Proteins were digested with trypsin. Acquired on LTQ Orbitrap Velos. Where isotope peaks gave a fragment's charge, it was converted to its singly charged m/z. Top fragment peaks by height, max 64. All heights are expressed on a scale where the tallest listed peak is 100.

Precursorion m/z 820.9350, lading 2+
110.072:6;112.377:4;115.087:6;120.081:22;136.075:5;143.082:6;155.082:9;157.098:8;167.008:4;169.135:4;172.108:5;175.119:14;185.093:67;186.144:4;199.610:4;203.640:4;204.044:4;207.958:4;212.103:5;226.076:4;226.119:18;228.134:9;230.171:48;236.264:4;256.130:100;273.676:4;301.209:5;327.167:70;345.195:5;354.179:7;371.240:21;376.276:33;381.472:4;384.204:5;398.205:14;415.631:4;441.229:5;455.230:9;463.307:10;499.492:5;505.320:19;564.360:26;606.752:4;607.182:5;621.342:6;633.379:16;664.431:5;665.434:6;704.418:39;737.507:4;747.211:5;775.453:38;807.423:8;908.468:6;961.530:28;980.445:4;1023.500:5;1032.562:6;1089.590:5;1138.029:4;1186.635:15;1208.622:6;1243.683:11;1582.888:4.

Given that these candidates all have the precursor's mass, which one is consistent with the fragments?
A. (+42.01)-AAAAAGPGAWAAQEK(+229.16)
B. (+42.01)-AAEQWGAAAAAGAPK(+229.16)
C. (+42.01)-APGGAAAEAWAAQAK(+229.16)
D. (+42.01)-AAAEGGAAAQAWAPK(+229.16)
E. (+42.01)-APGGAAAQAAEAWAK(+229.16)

A - (+42.01)-AAAAAGPGAWAAQEK(+229.16). Series b and y, matched ions: 14 for A, 2 for B, 1 for C, 3 for D and 2 for E.

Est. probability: 99%
Ion assignments:
115.087 int AA-CO
143.082 int AA
155.082 int GP
157.098 a2
185.093 b2
212.103 int GPG
226.119 int AGP
228.134 a3
230.171 whole tag
256.130 b3
327.167 b4
376.276 y1
398.205 b5
455.230 b6
505.320 y2
633.379 y3
704.418 y4
775.453 y5
961.530 y6
1032.562 y7
1089.590 y8
1186.635 y9